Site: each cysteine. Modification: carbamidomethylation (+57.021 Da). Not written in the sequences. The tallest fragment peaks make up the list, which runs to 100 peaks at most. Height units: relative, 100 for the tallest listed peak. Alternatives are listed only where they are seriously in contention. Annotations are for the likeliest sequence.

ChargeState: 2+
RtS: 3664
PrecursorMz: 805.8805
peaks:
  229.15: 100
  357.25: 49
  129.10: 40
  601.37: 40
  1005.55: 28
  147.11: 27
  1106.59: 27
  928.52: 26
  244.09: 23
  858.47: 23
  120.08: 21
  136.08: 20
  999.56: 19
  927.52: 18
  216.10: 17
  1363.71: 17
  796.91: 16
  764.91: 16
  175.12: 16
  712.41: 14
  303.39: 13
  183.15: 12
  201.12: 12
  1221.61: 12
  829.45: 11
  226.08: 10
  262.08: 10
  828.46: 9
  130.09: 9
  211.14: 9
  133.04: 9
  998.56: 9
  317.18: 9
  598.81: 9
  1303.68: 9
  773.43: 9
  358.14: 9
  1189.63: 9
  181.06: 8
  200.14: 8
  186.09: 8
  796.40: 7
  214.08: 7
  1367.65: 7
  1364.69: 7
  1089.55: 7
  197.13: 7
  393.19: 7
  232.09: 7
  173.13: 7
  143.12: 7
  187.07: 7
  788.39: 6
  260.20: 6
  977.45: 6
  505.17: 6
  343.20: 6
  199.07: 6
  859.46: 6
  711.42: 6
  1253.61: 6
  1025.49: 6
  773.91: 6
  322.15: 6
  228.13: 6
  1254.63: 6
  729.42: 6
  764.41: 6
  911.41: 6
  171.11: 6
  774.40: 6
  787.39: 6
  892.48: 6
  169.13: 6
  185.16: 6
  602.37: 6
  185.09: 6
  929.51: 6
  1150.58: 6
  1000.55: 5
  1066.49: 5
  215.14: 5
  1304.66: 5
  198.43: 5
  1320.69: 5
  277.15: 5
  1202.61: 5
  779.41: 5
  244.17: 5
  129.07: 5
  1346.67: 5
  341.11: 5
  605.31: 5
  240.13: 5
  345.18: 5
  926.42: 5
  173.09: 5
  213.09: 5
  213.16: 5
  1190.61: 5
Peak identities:
m/z 357.25: y3
m/z 129.10: y1-H2O
m/z 601.37: y5
m/z 1005.55: y8
m/z 147.11: y1
m/z 1106.59: y9
m/z 244.09: b2
m/z 858.47: y7
m/z 120.08: imm F
m/z 216.10: a2
m/z 712.41: y6-NH3
m/z 226.08: b2-H2O
m/z 130.09: y1-NH3
m/z 358.14: b3
m/z 1189.63: y10-CH4SO
m/z 260.20: y2
m/z 505.17: b4
m/z 729.42: y6
m/z 341.11: b3-NH3
Likeliest peptide: NENM[Oxidation]TFEQPFPLK - 99%
Mods: oxidation on M4
Elemental formula: C72H107N17O23S
Mass error: +1.1 ppm
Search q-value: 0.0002
Residues the ladder does not order: N1-E2, P9-F10

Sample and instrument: Proteins were subjected to digestion with trypsin. Fragmentation was carried out by HCD.